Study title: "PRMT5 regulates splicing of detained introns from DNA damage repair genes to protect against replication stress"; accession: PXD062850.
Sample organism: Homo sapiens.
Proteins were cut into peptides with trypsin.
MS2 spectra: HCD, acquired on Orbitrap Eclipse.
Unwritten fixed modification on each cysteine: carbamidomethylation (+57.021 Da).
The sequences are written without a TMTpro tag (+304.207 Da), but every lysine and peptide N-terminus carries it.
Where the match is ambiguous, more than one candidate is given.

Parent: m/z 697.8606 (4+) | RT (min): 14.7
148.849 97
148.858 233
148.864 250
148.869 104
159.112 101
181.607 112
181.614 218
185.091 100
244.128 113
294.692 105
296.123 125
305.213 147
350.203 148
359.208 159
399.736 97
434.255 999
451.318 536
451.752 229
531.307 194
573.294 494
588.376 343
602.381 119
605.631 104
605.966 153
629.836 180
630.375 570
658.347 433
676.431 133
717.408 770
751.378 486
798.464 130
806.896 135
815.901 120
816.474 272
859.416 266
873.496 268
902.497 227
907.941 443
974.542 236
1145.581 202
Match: EPVSVGTPSEGEGLGADGQEHK
Est. probability: 0.99
Monoisotopic mass: 2787.4172 Da; Error: -1.4 ppm; Share of listed intensity explained: 84%; Backbone bonds with an ion: 17 of 21; From protein: SURP and G-patch domain-containing protein 2 (SUGP2, Q8IX01); Position in protein: 1039-1060; Residues the ladder does not order: G11-E12, G15-D17, G18-Q19
Peak identities: 185.091 = internal PS, 244.128 = internal SVG, 294.692 = y2 2+, 305.213 = whole tag, 359.208 = y3 2+, 434.255 = b1, 451.318 = y1, 451.752 = y5 2+, 531.307 = b2, 573.294 = y8 2+, 588.376 = y2, 602.381 = a3, 605.631 = y15 3+, 605.966 = y15 3+ isotope, 629.836 = y9 2+, 630.375 = b3, 658.347 = y10 2+, 717.408 = b4, 751.378 = y12 2+, 798.464 = b5-H2O, 806.896 = y13-H2O 2+, 815.901 = y13 2+, 816.474 = b5, 859.416 = y14 2+, 873.496 = b6, 902.497 = y5, 907.941 = y15 2+, 974.542 = b7, 1145.581 = y8